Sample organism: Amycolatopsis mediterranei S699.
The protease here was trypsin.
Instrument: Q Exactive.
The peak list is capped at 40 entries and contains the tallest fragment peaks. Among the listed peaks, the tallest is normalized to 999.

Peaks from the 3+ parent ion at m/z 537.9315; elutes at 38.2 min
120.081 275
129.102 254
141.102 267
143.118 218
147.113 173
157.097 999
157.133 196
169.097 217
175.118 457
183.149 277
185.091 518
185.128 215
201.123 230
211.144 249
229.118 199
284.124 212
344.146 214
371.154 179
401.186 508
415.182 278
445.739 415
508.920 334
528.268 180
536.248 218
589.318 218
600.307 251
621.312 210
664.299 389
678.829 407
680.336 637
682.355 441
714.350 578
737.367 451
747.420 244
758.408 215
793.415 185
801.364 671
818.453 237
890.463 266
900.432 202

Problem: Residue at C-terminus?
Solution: The residue is arginine (R).

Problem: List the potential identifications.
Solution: SPADIDLVHQVM(+15.99)DR
Conf.: 0.99

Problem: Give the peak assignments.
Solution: 157.10 a2, 801.36 y6, 714.35 y12^2, 185.09 b2, 401.19 y6^2, 175.12 y1, 737.37 y6-CH4SO, 678.83 y11^2, 508.92 y13^3, 415.18 int(ADID), 141.10 int(PA-CO), 600.31 y5-CH4SO, 201.12 int(DI-CO), 589.32 y10-CH4SO^2, 536.25 y4, 169.10 int(PA), 344.15 int(DID), 284.12 int(PAD), 621.31 y10^2, 900.43 y7, 229.12 int(DI), 371.15 b4